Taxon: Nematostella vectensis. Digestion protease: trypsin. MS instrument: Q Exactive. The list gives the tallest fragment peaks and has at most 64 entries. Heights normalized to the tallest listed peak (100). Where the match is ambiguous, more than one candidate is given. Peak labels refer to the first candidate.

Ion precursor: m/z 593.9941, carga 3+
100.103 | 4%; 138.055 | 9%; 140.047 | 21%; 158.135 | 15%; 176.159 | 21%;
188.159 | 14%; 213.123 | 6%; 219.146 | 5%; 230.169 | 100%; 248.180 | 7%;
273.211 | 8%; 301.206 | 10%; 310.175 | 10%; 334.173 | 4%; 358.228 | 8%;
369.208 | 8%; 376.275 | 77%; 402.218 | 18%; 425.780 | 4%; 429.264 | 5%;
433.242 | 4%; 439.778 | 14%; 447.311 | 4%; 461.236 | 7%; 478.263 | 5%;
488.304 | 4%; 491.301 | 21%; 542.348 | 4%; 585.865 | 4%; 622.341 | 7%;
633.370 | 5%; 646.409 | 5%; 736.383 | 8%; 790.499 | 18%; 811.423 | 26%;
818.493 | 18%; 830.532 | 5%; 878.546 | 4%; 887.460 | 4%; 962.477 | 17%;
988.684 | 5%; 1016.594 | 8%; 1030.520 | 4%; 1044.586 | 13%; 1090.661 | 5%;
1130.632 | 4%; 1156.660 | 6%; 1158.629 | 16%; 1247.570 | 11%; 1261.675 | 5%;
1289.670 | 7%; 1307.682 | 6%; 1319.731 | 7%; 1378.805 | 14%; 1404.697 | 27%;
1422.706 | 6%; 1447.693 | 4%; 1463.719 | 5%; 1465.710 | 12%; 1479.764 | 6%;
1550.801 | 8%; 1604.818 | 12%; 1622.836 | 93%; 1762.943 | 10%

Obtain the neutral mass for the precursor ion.
Taking the proton mass 1.00728 off the m/z and then multiplying by 3 gives 1778.960 Da.

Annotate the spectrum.
376.275	y(1)
491.301	y(2)
622.341	y(3)
736.383	y(4)
962.477	y(6)
1319.731	y(7)
1479.764	y(8)
301.206	b(1)
461.236	b(2)
818.493	b(3)
1044.586	b(5)
1158.629	b(6)
1289.670	b(7)
1404.697	b(8)
273.211	a(1)
433.242	a(2)
790.499	a(3)
1016.594	a(5)
1130.632	a(6)
1261.675	a(7)
230.169	whole tag

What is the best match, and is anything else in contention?
[+229.1629]-AC[+57.0215]K[+229.1629]PENMDK[+229.1629]
Reliability: high

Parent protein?
Kazal-like domain-containing protein (NEMVEDRAFT_v1g113651, A7SCV8), residues 195 to 203.